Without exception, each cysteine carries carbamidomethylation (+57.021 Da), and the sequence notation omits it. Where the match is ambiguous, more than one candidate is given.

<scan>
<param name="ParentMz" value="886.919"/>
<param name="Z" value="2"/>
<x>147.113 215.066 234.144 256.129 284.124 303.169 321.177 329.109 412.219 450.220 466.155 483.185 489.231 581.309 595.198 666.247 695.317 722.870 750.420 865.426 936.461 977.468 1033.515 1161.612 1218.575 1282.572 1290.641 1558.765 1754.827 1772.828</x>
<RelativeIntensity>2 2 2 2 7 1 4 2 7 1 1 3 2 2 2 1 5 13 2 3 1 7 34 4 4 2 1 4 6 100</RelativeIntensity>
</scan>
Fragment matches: 147.113 = y1 +K, 234.144 = y2 +S, 321.177 = y3 +S, 450.220 = y4 +E, 695.317 = y7 +SSA, 865.426 = y9 +AV, 936.461 = y10 +A, 1033.515 = y11 +P, 1161.612 = y12 +K, 581.309 = y12^2+, 722.870 = y15^2+ +PGE, 1558.765 = y16 +N, 215.066 = b2 +[Formyl]-GE, 329.109 = b3 +N, 483.185 = b5 +PG, 303.169 = y3-H2O, 466.155 = b5-NH3, 595.198 = b6-NH3, 1772.828 = precursor, 284.124 = int. PGE, 412.219 = int. PGEK
First choice: [Formyl]-GENPGEKPAAVSSAESSK [fairly high]
PTMs: formylation on the N-terminus; Chemical formula: C72H117N21O31; Intensity explained: 88%; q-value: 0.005; Protein: Subtilase family protein (SAMN05444388_101751, A0A1M5H8U8); Species: Flavobacterium johnsoniae; Observed mass: 1771.823 Da

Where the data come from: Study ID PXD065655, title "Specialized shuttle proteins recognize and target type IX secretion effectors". Organism(s): Flavobacterium johnsoniae. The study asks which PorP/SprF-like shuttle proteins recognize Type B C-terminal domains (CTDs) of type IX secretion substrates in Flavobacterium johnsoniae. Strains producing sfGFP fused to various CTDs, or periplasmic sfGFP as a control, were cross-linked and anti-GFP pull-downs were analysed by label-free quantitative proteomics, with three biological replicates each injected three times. Sample details: strain: CJ1827 (streptomycin-resistant derivative of ATCC 17061); material: cell lysate; medium: Casitone Yeast Extract (CYE); extract: anti-GFP co-immunoprecipitation after DSSO cross-linking. Proteolytic enzyme: trypsin. Data were collected on Q Exactive Plus. Multiply charged fragments may be listed at their singly charged m/z, since the data were charge-deconvoluted.